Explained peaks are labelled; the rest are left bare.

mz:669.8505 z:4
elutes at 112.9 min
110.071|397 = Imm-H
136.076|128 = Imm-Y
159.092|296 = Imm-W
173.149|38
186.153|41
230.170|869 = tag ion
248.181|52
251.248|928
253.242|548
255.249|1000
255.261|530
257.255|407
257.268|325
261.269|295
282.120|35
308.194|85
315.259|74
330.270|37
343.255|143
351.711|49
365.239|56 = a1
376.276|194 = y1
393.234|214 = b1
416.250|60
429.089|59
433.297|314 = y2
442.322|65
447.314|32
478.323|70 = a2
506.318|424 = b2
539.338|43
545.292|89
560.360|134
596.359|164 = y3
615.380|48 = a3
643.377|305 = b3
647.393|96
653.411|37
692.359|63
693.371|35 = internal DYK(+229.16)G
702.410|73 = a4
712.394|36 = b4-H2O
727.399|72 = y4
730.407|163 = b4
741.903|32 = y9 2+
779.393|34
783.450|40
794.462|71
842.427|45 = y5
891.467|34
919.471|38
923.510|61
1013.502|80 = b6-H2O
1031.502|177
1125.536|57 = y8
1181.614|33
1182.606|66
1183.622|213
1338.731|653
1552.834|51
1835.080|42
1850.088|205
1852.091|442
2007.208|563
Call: (+229.16)-YLHSWDYK(+229.16)GPEDMYGK(+229.16) (prob. 99%)
Molecular formula: C116[13C]12H185N24[15N]3O33S | Calculated monoisotopic mass: 2675.3662 Da | Share of listed intensity explained: 34% | Observed mass: 2675.373 Da

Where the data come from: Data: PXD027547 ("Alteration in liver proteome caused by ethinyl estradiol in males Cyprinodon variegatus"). The sample analysed here came from Cyprinodon variegatus. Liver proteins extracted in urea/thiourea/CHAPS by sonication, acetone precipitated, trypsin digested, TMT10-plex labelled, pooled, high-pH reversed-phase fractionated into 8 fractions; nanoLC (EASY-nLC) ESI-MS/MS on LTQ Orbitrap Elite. The proteins underwent trypsin digestion. Instrument for these spectra: LTQ Orbitrap Elite.